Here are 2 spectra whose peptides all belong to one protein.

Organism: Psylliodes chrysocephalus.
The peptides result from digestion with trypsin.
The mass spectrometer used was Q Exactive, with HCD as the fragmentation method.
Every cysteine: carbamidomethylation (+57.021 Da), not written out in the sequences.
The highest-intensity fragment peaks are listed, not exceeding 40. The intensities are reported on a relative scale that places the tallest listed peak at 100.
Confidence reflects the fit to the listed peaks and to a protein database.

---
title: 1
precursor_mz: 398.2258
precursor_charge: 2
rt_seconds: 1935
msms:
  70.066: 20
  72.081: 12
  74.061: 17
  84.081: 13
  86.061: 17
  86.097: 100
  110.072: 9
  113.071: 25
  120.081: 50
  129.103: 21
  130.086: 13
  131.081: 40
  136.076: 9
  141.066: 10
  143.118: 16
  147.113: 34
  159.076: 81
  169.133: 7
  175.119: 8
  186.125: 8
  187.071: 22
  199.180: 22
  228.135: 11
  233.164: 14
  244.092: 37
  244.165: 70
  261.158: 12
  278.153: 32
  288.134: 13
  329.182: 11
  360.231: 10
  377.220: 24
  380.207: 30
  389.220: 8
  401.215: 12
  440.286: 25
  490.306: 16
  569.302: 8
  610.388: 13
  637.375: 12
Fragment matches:
147.113: y1
278.153: y2
377.220: y3
490.306: y4
637.375: y5
159.076: b2
129.103: y1-H2O
130.086: y1-NH3
141.066: b2-H2O
288.134: b3-H2O
401.215: b4-H2O
131.081: a2
389.220: parent-H2O++
233.164: int FL-CO
261.158: int FL
360.231: int FLV
72.081: immonium V
74.061: immonium T
84.081: immonium K-NH3
86.097: immonium L/I
120.081: immonium F
Shortlist:
1) GTFLVMK [99%]

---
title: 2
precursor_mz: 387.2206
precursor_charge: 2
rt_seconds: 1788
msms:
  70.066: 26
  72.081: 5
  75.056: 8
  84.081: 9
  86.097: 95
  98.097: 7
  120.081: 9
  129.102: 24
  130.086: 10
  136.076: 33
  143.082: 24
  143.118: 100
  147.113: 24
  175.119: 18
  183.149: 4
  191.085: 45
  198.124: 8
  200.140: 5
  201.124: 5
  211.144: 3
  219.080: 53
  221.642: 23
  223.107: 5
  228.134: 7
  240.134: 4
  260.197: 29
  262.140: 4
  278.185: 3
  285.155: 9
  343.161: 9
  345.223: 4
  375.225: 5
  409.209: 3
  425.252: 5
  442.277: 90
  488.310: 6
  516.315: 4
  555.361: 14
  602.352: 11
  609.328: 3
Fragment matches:
175.119: y1
345.223: y3
442.277: y4
221.642: y4++
555.361: y5
278.185: y5++
219.080: b2
425.252: y4-NH3
191.085: a2
183.149: int IP-CO
211.144: int IP
70.066: immonium P
86.097: immonium L/I
Shortlist:
1) SMIPLGR [90%]

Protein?
(3R)-3-hydroxyacyl-CoA dehydrogenase (PSYICH_LOCUS10831, A0A9P0D606).

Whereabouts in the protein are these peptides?
GTFLVMK (118-124), SMIPLGR (209-215).

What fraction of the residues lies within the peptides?
Out of 247 residues, 14; that is 6%.